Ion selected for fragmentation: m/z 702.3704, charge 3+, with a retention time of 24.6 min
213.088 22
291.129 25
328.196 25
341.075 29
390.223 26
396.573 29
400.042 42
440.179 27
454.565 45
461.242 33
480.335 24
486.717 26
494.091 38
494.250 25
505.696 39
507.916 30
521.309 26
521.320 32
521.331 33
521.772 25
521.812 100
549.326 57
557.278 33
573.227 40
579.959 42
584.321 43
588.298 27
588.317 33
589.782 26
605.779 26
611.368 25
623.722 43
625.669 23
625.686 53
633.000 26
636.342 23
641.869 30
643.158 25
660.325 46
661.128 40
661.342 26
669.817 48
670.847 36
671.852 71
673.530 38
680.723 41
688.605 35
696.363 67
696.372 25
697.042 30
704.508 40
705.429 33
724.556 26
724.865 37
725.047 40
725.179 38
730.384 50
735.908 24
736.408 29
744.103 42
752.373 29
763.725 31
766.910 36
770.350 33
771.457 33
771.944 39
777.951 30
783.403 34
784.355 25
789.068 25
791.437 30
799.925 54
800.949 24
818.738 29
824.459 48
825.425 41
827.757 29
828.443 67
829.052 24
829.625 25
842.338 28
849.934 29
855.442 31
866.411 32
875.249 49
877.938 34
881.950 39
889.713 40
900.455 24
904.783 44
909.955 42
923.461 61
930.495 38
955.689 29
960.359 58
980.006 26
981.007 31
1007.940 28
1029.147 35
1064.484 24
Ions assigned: y9²⁺ (521.309), y11²⁺ +DD (636.342), y12²⁺ +A (671.852), y13²⁺ +K (735.908), y14²⁺ +Q (799.925), b9 (1064.484), b16²⁺ (923.461), b17²⁺ +I (980.006), y14-NH3²⁺ (791.437), b2-H2O (213.088), b13-H2O²⁺ (752.373), prec-H2O³⁺ (696.372), y13²⁺+i (736.408)
Sequences that fit:
1. ETLYQKADDGRPFPQVIK (prob. 0.90)
Molecular formula: C95H149N25O29 | Monoisotopic mass: 2104.0953 Da | Precursor error: -2.8 ppm | Cleavages seen: 7 of 17 | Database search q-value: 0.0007 | Neutral mass: 2104.089 Da | Order not shown by the fragments: E1-Y4, G10-V16

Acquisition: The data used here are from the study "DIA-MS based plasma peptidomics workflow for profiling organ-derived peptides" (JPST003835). The sample was obtained from Mus musculus. Experimental condition: material: muscle; extract: endogenous peptide extract. Keep in mind that nobody digested this sample with a protease before measuring it. The spectra were recorded on timsTOF HT.